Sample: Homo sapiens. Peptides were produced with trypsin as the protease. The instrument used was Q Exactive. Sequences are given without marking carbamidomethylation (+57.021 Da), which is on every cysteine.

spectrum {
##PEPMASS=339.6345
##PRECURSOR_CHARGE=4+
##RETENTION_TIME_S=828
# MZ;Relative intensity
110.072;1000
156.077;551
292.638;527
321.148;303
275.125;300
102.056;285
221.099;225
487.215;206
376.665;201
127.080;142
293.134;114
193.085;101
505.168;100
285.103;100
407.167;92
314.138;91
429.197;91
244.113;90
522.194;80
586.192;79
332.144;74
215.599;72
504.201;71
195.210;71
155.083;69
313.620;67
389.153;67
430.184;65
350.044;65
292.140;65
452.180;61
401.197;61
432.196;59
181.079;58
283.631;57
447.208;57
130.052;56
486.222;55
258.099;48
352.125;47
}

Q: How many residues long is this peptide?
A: Length: 12 residues.

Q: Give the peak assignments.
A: 156.077 is y1 +H; 293.134 is y2 +H; 215.599 is y3^2+ +H; 487.215 is y4 +G; 244.113 is y4^2+; 292.638 is y5^2+ +P; 321.148 is y6^2+ +G; 285.103 is b2 +M(+15.99)H; 586.192 is b5 +EGD; 275.125 is y2-H2O; 376.665 is y7-H2O^2+; 407.167 is b4-CH4SO; 522.194 is b5-CH4SO; 155.083 is internal-GP; 292.140 is internal-PGH; 332.144 is internal-GHH; 429.197 is internal-PGHH; 102.056 is Imm-E; 110.072 is Imm-H

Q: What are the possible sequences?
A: M(+15.99)HEGDEGPGHHH
Match probability: 98%

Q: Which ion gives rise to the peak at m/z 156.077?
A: The signal at m/z 156.077 corresponds to y1, namely the last residue (H), charge 1+.

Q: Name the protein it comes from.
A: Protein S100-A9 (S100A9, P06702), residues 94 to 105.

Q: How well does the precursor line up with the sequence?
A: The mass error is -1.5 ppm, as the calculated m/z is 339.6350.